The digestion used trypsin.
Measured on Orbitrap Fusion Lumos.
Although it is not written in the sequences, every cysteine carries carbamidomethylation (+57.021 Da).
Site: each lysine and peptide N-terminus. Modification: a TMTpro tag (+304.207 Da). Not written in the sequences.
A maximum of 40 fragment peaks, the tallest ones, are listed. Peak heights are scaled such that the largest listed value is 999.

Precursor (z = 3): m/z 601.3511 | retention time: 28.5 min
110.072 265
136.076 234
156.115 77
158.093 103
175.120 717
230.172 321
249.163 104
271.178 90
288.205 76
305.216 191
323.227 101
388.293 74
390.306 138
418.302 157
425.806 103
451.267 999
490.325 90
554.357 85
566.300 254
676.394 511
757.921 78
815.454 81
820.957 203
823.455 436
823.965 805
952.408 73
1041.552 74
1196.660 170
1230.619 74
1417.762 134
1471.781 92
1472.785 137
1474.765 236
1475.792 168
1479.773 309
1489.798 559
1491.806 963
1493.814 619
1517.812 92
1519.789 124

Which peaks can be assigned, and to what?
imm. Y 136.08 | y1-NH3+ 158.09 | y1+ 175.12 | y2-NH3+ 271.18 | y2+ 288.21 | whole tag 305.22 | a1+ 390.31 | b1+ 418.30 | b2++ 425.81 | y3+ 451.27 | b3++ 490.33 | b4++ 554.36 | y4+ 566.30 | b6++ 676.39 | b7++ 757.92

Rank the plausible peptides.
#1 IKEQEDYIR (prob. 0.99)

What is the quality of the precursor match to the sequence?
The expected m/z is 601.3483, making the error +4.6 ppm.

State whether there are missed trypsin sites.
Yes, 1: after K2.

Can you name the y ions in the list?
y1, y2, y3 and y4.

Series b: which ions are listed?
b1, b2, b3, b4, b6 and b7.